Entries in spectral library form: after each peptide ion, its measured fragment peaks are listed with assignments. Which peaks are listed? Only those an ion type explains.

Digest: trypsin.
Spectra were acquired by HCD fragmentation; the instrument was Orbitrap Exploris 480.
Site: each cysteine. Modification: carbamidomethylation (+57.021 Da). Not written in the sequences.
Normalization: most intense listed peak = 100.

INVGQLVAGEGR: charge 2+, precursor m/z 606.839
[143.117, 17.1] int(VA-CO)
[158.092, 8.0] y1-NH3
[171.112, 6.6] int(VA)
[175.118, 28.1] y1
[185.163, 9.1] int(LV-CO)
[186.088, 9.0] int(GQ)
[186.122, 19.9] int(NV-CO)
[200.138, 14.6] a2
[211.107, 16.9] b2-NH3
[213.159, 5.1] int(LV)
[214.117, 12.8] int(NV)
[228.133, 97.0] b2
[232.139, 18.3] y2
[242.149, 4.9] int(QL)
[285.155, 10.5] int(VGQ)
[299.170, 5.5] int(GQL)
[310.174, 5.0] b3-NH3
[327.201, 9.1] b3
[418.201, 18.5] y4
[489.239, 39.7] y5
[495.252, 4.3] b5-NH3
[512.276, 4.4] b5
[588.306, 43.9] y6
[701.390, 39.1] y7
[812.421, 5.8] y8-NH3
[829.449, 19.7] y8
[869.443, 8.8] y9-NH3
[886.468, 100.0] y9
[985.537, 47.3] y10
[1099.583, 13.7] y11
ID confidence: very strong

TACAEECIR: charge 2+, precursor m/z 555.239
[133.043, 79.2] Imm-C(cam)
[145.097, 100.0] a2
[173.092, 37.1] b2
[175.119, 37.1] y1
[288.202, 5.5] y2
[333.121, 8.5] b3
[361.116, 6.2] int(CAE)
[431.204, 5.5] y3-NH3
[448.230, 16.9] y3
[460.190, 7.7] y7-H2O++
[469.195, 9.2] y7++
[577.276, 34.7] y4
[688.308, 6.6] y5-H2O
[706.317, 59.4] y5
[777.355, 78.2] y6
[937.385, 77.5] y7
[1008.417, 7.7] y8
ID confidence: very strong

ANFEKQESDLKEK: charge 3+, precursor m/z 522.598
[120.080, 31.9] Imm-F
[129.102, 100.0] y1-H2O
[130.086, 18.4] y1-NH3
[147.112, 36.1] y1
[158.092, 11.3] a2
[169.061, 11.8] b2-NH3
[186.087, 18.0] b2
[258.144, 14.2] y2-H2O
[259.170, 5.5] y4++
[276.155, 11.4] y2
[517.332, 6.4] y4
[690.849, 7.8] y11++
[719.390, 8.9] y6
[739.357, 5.7] y12-NH3++
[848.436, 7.5] y7
[959.472, 7.2] y8-NH3
[976.493, 7.5] y8
ID confidence: very strong